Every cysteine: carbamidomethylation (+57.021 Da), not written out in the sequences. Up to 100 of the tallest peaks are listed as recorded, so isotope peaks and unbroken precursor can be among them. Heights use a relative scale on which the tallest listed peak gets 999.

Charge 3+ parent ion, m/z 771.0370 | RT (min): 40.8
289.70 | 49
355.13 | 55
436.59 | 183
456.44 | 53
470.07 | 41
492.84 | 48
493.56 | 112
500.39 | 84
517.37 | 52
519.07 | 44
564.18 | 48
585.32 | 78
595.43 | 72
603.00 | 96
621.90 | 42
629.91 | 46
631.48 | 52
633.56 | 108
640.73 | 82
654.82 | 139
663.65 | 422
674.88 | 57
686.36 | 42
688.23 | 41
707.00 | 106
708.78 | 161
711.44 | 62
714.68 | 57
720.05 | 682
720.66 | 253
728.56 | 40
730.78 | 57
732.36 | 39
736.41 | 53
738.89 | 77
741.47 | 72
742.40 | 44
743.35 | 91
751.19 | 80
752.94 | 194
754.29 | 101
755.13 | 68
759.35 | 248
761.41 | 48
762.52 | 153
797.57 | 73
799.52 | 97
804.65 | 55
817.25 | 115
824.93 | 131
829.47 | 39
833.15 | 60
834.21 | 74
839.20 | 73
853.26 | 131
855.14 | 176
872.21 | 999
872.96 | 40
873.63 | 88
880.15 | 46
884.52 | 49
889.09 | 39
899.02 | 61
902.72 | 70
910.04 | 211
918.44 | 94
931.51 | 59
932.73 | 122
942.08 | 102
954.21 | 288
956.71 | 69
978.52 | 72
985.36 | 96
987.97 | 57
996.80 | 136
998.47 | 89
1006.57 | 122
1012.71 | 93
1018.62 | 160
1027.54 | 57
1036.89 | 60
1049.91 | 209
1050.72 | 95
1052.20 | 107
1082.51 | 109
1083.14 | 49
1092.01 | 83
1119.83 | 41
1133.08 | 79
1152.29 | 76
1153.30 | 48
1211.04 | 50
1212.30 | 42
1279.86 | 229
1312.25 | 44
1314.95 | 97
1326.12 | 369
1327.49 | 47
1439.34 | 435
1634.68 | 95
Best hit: FGIECTFVDQELPEEEIQK
Conf.: near certain
Modifications: only the fixed ones | Precursor error: +7.2 ppm | Share of listed intensity explained: 39% | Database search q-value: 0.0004 | Taxon: Trichococcus patagoniensis | Precursor neutral mass: 2310.089 Da
Assignments: 872.21 (y7), 436.59 (y7(2+)), 985.36 (y8), 621.90 (y10(2+)), 853.26 (y14(2+)), 932.73 (y15(2+)), 1082.51 (y18(2+)), 855.14 (b7), 954.21 (b8), 1326.12 (b11), 663.65 (b11(2+)), 1439.34 (b12), 720.05 (b12(2+)), 833.15 (b14(2+)), 1018.62 (b17(2+)), 654.82 (b11-18(2+))

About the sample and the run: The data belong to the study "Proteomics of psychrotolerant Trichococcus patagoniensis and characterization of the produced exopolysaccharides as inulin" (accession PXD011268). The sample was obtained from Trichococcus patagoniensis. Conditions of this sample: strain: DSM 18806T; material: cells; treatment: growth at 0 °C; extract: French press lysate, in-gel tryptic digest; fraction: gel slice c. The proteins had been digested by trypsin. The spectra come from LTQ Orbitrap, and fragmentation was by CID. Fragment masses are of low resolution, good to about 0.5 m/z.